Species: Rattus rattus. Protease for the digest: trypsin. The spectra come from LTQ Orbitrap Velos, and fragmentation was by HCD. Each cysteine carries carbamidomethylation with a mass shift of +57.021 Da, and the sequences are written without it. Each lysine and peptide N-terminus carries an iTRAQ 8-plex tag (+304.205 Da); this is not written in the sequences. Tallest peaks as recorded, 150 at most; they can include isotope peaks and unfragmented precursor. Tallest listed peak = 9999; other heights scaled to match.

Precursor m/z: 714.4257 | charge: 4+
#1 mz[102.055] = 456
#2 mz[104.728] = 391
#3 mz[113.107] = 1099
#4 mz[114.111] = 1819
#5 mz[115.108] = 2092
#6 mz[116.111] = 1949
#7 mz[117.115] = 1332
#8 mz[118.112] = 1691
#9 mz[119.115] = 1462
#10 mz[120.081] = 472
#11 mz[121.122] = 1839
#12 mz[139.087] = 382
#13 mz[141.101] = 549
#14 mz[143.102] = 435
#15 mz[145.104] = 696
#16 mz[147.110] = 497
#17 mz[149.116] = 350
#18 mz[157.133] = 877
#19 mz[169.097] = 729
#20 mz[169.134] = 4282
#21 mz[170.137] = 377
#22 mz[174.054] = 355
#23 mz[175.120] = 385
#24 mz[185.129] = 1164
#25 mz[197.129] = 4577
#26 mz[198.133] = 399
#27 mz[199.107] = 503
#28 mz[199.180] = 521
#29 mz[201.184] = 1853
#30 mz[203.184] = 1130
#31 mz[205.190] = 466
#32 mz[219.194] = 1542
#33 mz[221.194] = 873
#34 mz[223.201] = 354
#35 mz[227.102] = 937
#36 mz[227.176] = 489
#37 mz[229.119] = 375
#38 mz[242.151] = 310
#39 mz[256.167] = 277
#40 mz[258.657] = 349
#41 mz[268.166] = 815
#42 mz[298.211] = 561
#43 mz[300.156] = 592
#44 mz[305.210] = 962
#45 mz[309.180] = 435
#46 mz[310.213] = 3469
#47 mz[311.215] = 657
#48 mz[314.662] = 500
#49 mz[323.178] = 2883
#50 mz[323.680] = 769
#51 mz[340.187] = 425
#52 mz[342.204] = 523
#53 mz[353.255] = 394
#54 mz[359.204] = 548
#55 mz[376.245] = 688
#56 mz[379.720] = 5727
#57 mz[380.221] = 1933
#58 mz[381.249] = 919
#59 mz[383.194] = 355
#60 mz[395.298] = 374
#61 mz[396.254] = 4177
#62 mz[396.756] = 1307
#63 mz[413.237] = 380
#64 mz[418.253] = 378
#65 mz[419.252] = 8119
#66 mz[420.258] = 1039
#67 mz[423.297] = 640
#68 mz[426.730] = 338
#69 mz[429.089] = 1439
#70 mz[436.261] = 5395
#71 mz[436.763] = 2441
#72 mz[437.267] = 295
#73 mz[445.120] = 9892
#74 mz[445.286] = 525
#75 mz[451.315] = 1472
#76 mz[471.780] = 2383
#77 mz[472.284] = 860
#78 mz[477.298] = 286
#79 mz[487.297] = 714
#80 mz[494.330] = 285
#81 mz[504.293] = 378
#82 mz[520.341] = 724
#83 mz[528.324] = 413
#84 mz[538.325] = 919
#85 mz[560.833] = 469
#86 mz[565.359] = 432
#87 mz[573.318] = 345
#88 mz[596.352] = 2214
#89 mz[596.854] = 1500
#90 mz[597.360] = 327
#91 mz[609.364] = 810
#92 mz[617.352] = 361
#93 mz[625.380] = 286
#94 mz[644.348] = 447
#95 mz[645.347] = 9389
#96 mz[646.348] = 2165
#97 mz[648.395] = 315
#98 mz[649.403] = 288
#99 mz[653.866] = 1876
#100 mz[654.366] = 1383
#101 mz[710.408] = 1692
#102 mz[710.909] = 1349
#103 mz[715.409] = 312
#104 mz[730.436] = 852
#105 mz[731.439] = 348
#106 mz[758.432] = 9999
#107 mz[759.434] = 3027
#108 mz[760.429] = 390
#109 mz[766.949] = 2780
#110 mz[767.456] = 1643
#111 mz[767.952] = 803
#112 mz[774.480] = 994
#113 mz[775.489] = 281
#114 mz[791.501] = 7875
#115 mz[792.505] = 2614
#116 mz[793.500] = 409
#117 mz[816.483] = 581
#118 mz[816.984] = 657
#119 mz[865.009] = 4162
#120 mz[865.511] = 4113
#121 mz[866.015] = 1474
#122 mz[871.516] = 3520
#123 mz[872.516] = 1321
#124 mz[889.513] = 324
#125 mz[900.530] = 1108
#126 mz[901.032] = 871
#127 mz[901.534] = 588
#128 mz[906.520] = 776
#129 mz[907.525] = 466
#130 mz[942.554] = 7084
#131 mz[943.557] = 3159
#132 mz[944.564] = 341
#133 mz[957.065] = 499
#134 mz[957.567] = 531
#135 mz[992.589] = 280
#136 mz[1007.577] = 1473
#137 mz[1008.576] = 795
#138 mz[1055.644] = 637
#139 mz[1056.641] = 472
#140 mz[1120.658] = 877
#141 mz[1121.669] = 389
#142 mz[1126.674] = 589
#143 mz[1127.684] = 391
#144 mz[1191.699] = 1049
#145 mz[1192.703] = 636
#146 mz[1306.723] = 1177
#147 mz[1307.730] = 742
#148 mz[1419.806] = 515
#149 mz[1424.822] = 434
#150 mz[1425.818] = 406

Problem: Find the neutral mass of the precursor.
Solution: Result 2853.674 Da; calc: (m/z − 1.00728) × 4.

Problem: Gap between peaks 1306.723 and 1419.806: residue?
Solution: The gap equals 113.083 and corresponds to leucine or isoleucine (L/I), which has a residue mass of 113.084.

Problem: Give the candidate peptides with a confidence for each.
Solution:
1. NPEILAIAPVLLDALTDPSRK (high, 99%)

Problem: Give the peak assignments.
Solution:
* 102.06 = imm(E)
* 113.11 = reporter ion
* 114.11 = reporter ion
* 115.11 = reporter ion
* 116.11 = reporter ion
* 117.12 = reporter ion
* 118.11 = reporter ion
* 119.12 = reporter ion
* 121.12 = reporter ion
* 141.10 = int. AP-CO
* 157.13 = int. LA-CO
* 169.10 = int. AP
* 169.13 = int. PV-CO
* 170.14 = int. PV-CO M+1
* 185.13 = int. LA
* 197.13 = int. PV
* 198.13 = int. PV M+1
* 199.11 = int. PE-CO
* 199.18 = int. IL-CO
* 227.10 = int. PE
* 227.18 = int. IL
* 229.12 = int. LD
* 256.17 = int. AIA
* 268.17 = int. APV
* 298.21 = int. ILA
* 300.16 = int. LDA
* 305.21 = cleaved tag
* 310.21 = int. PVL
* 311.22 = int. PVL M+1
* 340.19 = int. PEI
* 342.20 = int. LLD
* 381.25 = int. IAPV
* 396.25 = y4++
* 396.76 = y4++ M+1
* 413.24 = int. LLDA
* 419.25 = b1
* 420.26 = b1 M+1
* 423.30 = int. PVLL
* 451.32 = y1
* 504.29 = y6++
* 538.33 = int. PVLLD
* 560.83 = y7++
* 596.35 = y8++
* 596.85 = y8++ M+1
* 597.36 = y8++ M+2
* 609.36 = int. PVLLDA
* 617.35 = a3
* 645.35 = b3
* 646.35 = b3 M+1
* 653.87 = y9++
* 654.37 = y9++ M+1
* 710.41 = y10++
* 710.91 = y10++ M+1
* 730.44 = a4
* 731.44 = a4 M+1
* 758.43 = b4
* 759.43 = b4 M+1
* 760.43 = b4 M+2
* 766.95 = y11++
* 767.46 = y11++ M+1
* 767.95 = y11++ M+2
* 774.48 = y4-NH3
* 775.49 = y4-NH3 M+1
* 791.50 = y4
* 792.51 = y4 M+1
* 793.50 = y4 M+2
* 816.48 = y12++
* 816.98 = y12++ M+1
* 865.01 = y13++
* 865.51 = y13++ M+1
* 866.02 = y13++ M+2
* 871.52 = b5
* 872.52 = b5 M+1
* 900.53 = y14++
* 901.03 = y14++ M+1
* 901.53 = y14++ M+2
* 906.52 = y5
* 907.53 = y5 M+1
* 942.55 = b6
* 943.56 = b6 M+1
* 944.56 = b6 M+2
* 957.07 = y15++
* 957.57 = y15++ M+1
* 992.59 = y16++
* 1007.58 = y6
* 1008.58 = y6 M+1
* 1055.64 = b7
* 1056.64 = b7 M+1
* 1120.66 = y7
* 1121.67 = y7 M+1
* 1126.67 = b8
* 1127.68 = b8 M+1
* 1191.70 = y8
* 1192.70 = y8 M+1
* 1306.72 = y9
* 1307.73 = y9 M+1
* 1419.81 = y10

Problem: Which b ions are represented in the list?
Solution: b1, b3, b4, b5, b6, b7 and b8.

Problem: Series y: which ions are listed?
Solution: y1, y4, y5, y6, y7, y8, y9, y10, y11, y12, y13, y14, y15 and y16.

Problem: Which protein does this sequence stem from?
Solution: Stalled ribosome sensor GCN1 (Gcn1, F1LRI5, Rattus norvegicus), residues 1571 to 1591; number of other genes with the same peptide: 2.

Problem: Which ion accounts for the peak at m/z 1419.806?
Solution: For m/z 1419.806, the assignment is y10: the last 10 residues (LDALTDPSRK), charge 1+.